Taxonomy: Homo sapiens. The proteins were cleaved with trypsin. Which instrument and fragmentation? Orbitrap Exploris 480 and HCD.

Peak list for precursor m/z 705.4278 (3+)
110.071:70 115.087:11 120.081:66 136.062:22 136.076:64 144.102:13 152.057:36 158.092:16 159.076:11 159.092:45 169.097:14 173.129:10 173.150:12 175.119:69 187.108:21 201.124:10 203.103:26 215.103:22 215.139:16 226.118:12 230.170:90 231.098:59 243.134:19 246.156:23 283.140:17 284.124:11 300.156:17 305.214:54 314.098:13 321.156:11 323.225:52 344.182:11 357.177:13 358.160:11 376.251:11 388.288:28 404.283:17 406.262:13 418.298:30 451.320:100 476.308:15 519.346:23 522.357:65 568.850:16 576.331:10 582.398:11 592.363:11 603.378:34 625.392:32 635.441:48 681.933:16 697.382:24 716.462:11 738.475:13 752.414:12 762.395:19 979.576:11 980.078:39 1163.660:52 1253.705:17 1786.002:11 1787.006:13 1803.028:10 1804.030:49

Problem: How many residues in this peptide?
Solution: Number of residues: 13.

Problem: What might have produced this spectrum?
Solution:
1. (tmtpro)-K(tmtpro)VDGQLLLMAVYR, very high

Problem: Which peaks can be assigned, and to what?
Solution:
  136.076 imm Y
  158.092 y1-NH3
  175.119 y1
  305.214 cleaved tag
  321.156 y2-NH3
  476.308 b3++
  568.850 b5++
  625.392 b6++
  681.933 b7++
  738.475 b8++
  752.414 y6
  1163.660 y10

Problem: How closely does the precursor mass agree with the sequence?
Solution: The m/z calculates to 705.4266, so the error is +1.8 ppm.

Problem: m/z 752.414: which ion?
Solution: m/z 752.414 is labelled y6, which refers to the last 6 residues (LMAVYR), charge 1+.

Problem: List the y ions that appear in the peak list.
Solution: y1, y6 and y10.

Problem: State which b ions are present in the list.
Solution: b3, b5, b6, b7 and b8.